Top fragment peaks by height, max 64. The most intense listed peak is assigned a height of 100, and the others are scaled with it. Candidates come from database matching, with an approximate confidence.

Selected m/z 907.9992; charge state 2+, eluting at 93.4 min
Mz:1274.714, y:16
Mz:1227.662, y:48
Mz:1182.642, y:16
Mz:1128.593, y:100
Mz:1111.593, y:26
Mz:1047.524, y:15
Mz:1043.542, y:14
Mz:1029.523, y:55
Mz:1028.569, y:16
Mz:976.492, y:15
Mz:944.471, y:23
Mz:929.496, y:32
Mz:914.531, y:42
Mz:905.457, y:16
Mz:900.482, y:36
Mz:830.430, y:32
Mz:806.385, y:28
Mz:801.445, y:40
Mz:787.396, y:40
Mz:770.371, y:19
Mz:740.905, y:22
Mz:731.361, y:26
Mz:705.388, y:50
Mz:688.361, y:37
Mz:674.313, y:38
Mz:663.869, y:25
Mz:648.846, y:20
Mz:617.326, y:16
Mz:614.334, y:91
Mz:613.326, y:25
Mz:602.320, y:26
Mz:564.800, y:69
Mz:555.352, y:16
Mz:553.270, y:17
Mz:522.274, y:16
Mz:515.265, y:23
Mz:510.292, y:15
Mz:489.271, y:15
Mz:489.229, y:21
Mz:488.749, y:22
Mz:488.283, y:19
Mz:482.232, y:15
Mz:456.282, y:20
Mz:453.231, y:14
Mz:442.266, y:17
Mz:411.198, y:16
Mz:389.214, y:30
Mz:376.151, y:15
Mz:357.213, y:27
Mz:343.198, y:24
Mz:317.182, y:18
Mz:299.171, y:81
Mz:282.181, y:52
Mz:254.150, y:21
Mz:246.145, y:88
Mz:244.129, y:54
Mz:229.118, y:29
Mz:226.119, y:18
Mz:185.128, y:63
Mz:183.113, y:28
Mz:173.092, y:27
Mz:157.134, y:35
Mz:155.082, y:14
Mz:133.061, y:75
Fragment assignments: 133.061 y1+, 157.134 a2+, 185.128 b2+, 226.119 int(TAA-H2O), 229.118 y2-NH3+, 244.129 int(TAA), 246.145 y2+, 299.171 b3+, 317.182 y3+, 343.198 int(VTAA), 357.213 int(TAAL), 376.151 int(PDY), 489.271 y5+, 602.320 int(PDYLI), 674.313 b6+, 731.361 int(PDYLIE), 770.371 b7-NH3+, 787.396 b7+, 900.482 b8+, 1029.523 b9+, 1128.593 b10+, 1227.662 b11+
Peptide call: LANPDYLIEVVVTAALN, probability 0.99
Mods: none
Molecular formula: C83H135N19O26
Share of listed intensity explained: 46%
Bond coverage: 12 of 16
Observed mass: 1813.984 Da

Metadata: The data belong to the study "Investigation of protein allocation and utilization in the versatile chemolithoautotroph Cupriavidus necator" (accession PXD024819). This one is from Cupriavidus necator H16. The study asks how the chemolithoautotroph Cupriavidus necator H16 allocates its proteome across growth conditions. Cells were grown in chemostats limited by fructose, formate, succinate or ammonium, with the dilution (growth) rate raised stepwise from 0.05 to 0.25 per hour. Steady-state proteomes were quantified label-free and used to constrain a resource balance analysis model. The sample: strain: H16 (DSM 428); genome: GCA_000009285.2; material: whole cells; setting: chemostat steady state; medium: minimal medium, ammonium limitation (fructose carbon source); dilution rate: 0.20 per hour. Digestion protease: trypsin. The instrument in this experiment was Q Exactive HF; ions were fragmented by HCD.